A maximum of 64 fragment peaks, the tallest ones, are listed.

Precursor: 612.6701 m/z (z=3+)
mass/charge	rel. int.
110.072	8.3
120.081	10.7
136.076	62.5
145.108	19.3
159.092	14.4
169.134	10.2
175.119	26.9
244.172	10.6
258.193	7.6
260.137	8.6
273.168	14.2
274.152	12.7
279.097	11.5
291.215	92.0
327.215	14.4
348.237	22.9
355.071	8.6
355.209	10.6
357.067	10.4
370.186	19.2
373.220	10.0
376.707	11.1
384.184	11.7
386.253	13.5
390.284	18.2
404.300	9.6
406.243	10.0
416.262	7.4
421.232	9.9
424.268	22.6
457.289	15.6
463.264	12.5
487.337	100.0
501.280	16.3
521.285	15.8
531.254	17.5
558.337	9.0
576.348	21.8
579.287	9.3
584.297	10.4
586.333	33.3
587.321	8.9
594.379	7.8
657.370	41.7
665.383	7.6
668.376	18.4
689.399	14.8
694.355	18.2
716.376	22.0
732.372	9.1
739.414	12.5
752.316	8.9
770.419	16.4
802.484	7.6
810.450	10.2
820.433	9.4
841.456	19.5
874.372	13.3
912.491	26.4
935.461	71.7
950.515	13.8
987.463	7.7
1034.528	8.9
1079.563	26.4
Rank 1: (itraq4)-QIAEAYDVLSDPVK(itraq4)
Estimated confidence: 99%
Mods: an iTRAQ 4-plex tag on the N-terminus and an iTRAQ 4-plex tag on K14
Elemental formula: C77[13C]6H134N18[15N]2O26
Monoisotopic mass: 1834.9920 Da
Source protein: DnaJ homolog subfamily B member 13 (Dnajb13, Q80Y75)
Species: Mus musculus
Order taken from the database: S10-D11
Annotation:
imm Y	136.076
whole tag	145.108
y3^2	244.172
b1	273.168
YD internal	279.097
y1	291.215
b2	386.253
y2	390.284
b3	457.289
y3	487.337
a4	558.337
b4	586.333
b5	657.370
y5	689.399
y6	802.484
b6	820.433
b7	935.461
b8	1034.528

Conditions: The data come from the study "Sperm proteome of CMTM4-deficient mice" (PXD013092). Sampled organism(s): Mus musculus. Sample details: material: sperm; itraq mix: Cmtm4 knockout and wild type. For digestion, trypsin was used. Instrument | Q Exactive.